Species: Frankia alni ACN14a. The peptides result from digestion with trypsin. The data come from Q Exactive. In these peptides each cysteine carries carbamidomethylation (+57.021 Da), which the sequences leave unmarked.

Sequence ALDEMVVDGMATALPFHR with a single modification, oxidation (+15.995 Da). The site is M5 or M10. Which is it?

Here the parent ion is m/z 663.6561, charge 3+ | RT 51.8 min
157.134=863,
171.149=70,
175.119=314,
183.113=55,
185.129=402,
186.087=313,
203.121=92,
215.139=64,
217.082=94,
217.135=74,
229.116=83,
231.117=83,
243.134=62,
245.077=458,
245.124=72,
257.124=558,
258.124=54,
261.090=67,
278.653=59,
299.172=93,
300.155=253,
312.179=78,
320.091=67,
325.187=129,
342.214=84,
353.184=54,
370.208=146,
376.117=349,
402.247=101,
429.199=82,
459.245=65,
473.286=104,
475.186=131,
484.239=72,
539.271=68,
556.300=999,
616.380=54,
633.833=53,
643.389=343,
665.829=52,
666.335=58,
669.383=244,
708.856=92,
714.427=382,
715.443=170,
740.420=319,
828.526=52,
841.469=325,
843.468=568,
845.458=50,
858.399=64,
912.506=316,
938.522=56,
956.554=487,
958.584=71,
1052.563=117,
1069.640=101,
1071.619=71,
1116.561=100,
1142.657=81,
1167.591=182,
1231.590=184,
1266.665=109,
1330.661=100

What is seen for y10 at 1116.561, y11 at 1231.590 and y12 at 1330.661 fits M10 and does not fit M5. The modification is assigned to M10: ALDEMVVDGM[Oxidation]ATALPFHR.

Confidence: firm, 99%
Interpreted peaks: 175.12 y1, 312.18 y2, 459.25 y3, 556.30 y4, 278.65 y4^2+, 669.38 y5, 740.42 y6, 841.47 y7, 912.51 y8, 1116.56 y10, 1231.59 y11, 1330.66 y12, 665.83 y12^2+, 185.13 b2, 300.16 b3, 429.20 b4, 539.27 y4-17, 1052.56 y10-64, 1167.59 y11-64, 1266.67 y12-64, 633.83 y12-64^2+, 157.13 a2, 203.12 int(MV-28), 217.08 int(DE-28), 231.12 int(MV), 245.08 int(DE), 261.09 int(EM), 320.09 int(DGM[Oxidation]), 376.12 int(DEM), 475.19 int(DEMV), 666.34 y12^2+ isotope
Probable second peptide in the scan: ANALLEAGLAGVAR (2+, m/z 663.38): 186.09 b2, 257.12 b3, 370.21 b4, 402.25 y4, 473.29 y5, 643.39 y7, 714.43 y8, 843.47 y9, 956.55 y10, 1069.64 y11